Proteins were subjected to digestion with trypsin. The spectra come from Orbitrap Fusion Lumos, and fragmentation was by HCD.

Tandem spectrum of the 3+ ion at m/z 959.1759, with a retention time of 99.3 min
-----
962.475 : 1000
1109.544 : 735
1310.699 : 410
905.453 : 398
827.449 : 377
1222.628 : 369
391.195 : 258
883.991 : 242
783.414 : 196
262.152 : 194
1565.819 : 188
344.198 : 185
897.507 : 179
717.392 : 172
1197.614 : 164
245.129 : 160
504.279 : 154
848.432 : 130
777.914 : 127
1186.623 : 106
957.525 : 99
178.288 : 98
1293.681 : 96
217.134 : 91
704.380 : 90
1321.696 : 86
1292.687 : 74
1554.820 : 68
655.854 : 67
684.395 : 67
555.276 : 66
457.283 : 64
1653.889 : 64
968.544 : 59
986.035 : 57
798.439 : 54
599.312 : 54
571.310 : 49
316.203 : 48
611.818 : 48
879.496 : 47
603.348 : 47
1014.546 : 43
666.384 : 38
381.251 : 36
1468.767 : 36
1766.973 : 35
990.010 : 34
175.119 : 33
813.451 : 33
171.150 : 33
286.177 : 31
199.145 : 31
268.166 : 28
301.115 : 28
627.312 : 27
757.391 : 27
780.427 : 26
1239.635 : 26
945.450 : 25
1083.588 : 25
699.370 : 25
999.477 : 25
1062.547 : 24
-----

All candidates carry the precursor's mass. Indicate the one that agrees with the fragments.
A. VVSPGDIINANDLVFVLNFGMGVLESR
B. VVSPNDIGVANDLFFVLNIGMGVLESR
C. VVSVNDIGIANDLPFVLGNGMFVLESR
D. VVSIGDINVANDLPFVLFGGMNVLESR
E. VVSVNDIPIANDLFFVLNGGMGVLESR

Option: D; peptide: VVSIGDINVANDLPFVLFGGMNVLESR. Matching the b and y ions to the spectrum gives 17 for A, 8 for B, 23 for C, 30 for D and 9 for E.

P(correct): 0.99
Peak annotations: {"a2": 171.150, "y1": 175.119, "b2": 199.145, "internal PF-28": 217.134, "internal PF": 245.129, "y2": 262.152, "b3-18": 268.166, "b3": 286.177, "internal AND": 301.115, "internal PFV": 344.198, "b4-18": 381.251, "y3": 391.195, "internal LPFV": 457.283, "y4": 504.279, "y10^2": 555.276, "b6": 571.310, "y5": 603.348, "y11^2": 611.818, "b7-18": 666.384, "b7": 684.395, "y6": 717.392, "b8-18": 780.427, "y14^2": 783.414, "b8": 798.439, "y7": 848.432, "b9-18": 879.496, "b9": 897.507, "y8": 905.453, "y9-17": 945.450, "y9": 962.475, "b10": 968.544, "y18^2": 990.010, "y10": 1109.544, "b12": 1197.614, "y11": 1222.628, "b13-18": 1292.687, "b13-17": 1293.681, "b13": 1310.699, "y12": 1321.696, "y13": 1468.767, "b15": 1554.820, "y14": 1565.819, "b16": 1653.889, "b17": 1766.973}